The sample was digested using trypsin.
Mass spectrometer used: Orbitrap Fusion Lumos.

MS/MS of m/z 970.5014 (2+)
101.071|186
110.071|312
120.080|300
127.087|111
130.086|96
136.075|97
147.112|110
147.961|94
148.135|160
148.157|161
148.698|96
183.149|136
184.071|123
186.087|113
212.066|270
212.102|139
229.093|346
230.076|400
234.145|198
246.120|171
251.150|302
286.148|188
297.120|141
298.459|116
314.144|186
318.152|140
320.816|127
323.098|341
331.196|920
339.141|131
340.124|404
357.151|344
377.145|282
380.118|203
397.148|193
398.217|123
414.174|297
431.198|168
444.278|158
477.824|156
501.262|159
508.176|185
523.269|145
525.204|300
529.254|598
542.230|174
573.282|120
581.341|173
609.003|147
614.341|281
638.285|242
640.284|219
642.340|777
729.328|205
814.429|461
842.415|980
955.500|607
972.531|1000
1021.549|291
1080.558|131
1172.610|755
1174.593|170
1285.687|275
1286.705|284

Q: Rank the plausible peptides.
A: NNQGQLIAEPFFHLPSK
Reliability: very strong

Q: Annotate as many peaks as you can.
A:
* 101.071 = imm. Q
* 110.071 = imm. H
* 120.080 = imm. F
* 130.086 = y1-NH3
* 147.112 = y1
* 186.087 = internal-QG
* 212.066 = b2-NH3
* 229.093 = b2
* 234.145 = y2
* 251.150 = internal-HL
* 314.144 = internal-QGQ
* 331.196 = y3
* 339.141 = b3-H2O
* 340.124 = b3-NH3
* 357.151 = b3
* 397.148 = b4-NH3
* 398.217 = internal-FHL
* 414.174 = b4
* 444.278 = y4
* 525.204 = b5-NH3
* 529.254 = internal-PFFH
* 542.230 = b5
* 581.341 = y5
* 638.285 = b6-NH3
* 642.340 = internal-PFFHL
* 955.500 = y8-NH3
* 972.531 = y8
* 1172.610 = y10
* 1285.687 = y11

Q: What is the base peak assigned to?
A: m/z 972.531 represents y8, namely the last 8 residues (PFFHLPSK), charge 1+.

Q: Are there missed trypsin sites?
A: No missed sites.

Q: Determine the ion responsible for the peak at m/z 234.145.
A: The ion y2 gives the peak at m/z 234.145; it corresponds to the last 2 residues (SK), charge 1+.